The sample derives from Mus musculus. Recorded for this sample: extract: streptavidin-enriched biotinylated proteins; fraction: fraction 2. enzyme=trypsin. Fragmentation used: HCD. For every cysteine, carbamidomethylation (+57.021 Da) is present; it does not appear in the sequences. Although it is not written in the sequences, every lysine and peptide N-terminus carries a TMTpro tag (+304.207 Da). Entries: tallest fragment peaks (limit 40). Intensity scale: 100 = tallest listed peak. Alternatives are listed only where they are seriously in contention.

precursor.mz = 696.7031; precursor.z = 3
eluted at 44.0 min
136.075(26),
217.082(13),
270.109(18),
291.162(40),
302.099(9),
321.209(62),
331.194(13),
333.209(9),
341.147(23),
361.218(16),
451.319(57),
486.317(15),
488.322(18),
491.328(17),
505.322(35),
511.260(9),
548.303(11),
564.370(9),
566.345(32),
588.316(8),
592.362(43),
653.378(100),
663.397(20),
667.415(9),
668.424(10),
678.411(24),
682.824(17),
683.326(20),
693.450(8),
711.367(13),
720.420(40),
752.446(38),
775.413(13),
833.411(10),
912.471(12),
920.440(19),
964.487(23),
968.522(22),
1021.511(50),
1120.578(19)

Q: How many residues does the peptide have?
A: 14 residues long.

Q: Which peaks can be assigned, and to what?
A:
  451.32 y1
  566.35 y2
  653.38 y3
  752.45 y4
  968.52 y6
  592.36 b3
  720.42 b4
  964.49 b6
  1021.51 b7
  1120.58 b8
  564.37 a3
  217.08 int(SE)
  302.10 int(EDG)

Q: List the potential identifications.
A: SSIQEDGVSEVSDK [high]

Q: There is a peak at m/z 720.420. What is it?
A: The peak at m/z 720.420 belongs to b4, i.e. the first 4 residues (SSIQ), charge 1+.

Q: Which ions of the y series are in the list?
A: y1, y2, y3, y4 and y6.

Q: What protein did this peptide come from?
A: tRNA methyltransferase 10 homolog C (Trmt10c, Q3UFY8), residues 68 to 81.